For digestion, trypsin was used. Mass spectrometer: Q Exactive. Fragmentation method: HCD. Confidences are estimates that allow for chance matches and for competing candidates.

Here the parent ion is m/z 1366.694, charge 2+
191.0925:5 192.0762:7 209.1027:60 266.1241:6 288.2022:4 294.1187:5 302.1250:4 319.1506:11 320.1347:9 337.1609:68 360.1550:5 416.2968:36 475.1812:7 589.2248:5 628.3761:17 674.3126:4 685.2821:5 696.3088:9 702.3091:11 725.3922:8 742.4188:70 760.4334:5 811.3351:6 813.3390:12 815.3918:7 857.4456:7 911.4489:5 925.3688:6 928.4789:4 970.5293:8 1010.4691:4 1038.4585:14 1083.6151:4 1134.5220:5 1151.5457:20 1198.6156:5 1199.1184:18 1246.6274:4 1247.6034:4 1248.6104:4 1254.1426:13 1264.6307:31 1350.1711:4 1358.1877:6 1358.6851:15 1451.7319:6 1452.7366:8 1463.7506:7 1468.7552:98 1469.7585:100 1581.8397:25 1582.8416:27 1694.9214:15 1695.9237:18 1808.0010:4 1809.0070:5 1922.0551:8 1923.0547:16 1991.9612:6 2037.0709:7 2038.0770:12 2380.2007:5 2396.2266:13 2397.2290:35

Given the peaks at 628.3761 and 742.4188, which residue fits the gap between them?
The gap comes to 114.0427. The residue that fits is asparagine (N), residue mass 114.0429.

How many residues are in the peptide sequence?
Number of residues: 23.

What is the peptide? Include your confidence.
AHQPFDDNLLLPC[Carbamidomethyl]QIIDNPDKLR, 99%

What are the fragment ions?
288.2022 y2, 416.2968 y3, 628.3761 y5, 742.4188 y6, 857.4456 y7, 970.5293 y8, 1083.6151 y9, 1468.7552 y12, 1581.8397 y13, 1694.9214 y14, 1808.0010 y15, 1922.0551 y16, 2037.0709 y17, 2396.2266 y20, 1198.6156 y20 2+, 209.1027 b2, 337.1609 b3, 696.3088 b6, 811.3351 b7, 925.3688 b8, 1038.4585 b9, 1151.5457 b10, 1264.6307 b11, 725.3922 y6-NH3, 1451.7319 y12-NH3, 191.0925 b2-H2O, 319.1506 b3-H2O, 320.1347 b3-NH3, 1134.5220 b10-NH3, 1246.6274 b11-H2O, 1247.6034 b11-NH3, 1010.4691 a9, 1358.1877 parent-NH3 2+, 266.1241 int. HQ, 360.1550 int. PFD, 475.1812 int. PFDD, 589.2248 int. PFDDN, 702.3091 int. PFDDNL, 1248.6104 b11-NH3 isotope, 1358.6851 parent-NH3 2+ isotope, 1452.7366 y12-NH3 isotope, 1469.7585 y12 isotope, 1582.8416 y13 isotope, 1695.9237 y14 isotope, 1809.0070 y15 isotope, 1923.0547 y16 isotope, 2038.0770 y17 isotope, 2397.2290 y20 isotope

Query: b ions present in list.
b2, b3, b6, b7, b8, b9, b10 and b11.